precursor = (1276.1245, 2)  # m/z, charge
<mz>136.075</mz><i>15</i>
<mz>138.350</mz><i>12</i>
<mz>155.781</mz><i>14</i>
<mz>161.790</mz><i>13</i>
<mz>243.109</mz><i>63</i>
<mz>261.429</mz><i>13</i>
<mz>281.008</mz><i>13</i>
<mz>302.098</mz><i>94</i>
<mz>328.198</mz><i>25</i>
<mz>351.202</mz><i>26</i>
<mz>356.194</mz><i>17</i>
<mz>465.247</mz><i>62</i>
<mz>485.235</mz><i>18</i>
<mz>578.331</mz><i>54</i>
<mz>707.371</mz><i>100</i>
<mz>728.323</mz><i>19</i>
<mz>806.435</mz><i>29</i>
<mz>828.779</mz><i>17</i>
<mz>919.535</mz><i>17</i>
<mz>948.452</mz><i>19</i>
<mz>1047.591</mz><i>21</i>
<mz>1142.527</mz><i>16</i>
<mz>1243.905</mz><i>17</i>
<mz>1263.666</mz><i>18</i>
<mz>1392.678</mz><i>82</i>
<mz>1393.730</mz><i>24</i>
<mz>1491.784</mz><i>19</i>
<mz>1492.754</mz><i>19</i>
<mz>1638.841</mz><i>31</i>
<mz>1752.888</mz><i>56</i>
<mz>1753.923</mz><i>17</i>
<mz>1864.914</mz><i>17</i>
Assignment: GANLEGDAANFVESEQIVEINGFK, very high, 99%
Modifications: none; Formula: C111H171N29O40; Calculated monoisotopic mass: 2550.2238 Da; Precursor mass error: +4.2 ppm; Cleavages seen: 16 of 23; Order taken from the database: G1-N3, G6-A8, S14-E15, G22-K24
Marked peaks: 243.109 b3+ | 302.098 internal EGD | 328.198 a4+ | 351.202 y3+ | 356.194 b4+ | 465.247 y4+ | 485.235 b5+ | 578.331 y5+ | 707.371 y6+ | 728.323 b8+ | 806.435 y7+ | 919.535 y8+ | 1047.591 y9+ | 1142.527 b12-NH3+ | 1263.666 y11+ | 1392.678 y12+ | 1491.784 y13+ | 1638.841 y14+ | 1752.888 y15+

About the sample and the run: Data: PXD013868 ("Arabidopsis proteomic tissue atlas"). The sample derives from Arabidopsis thaliana. The sample: strain: Columbia-0; genotype: wild type. Cleavage enzyme: trypsin. Mass spectrometer Q Exactive HF, fragmentation HCD.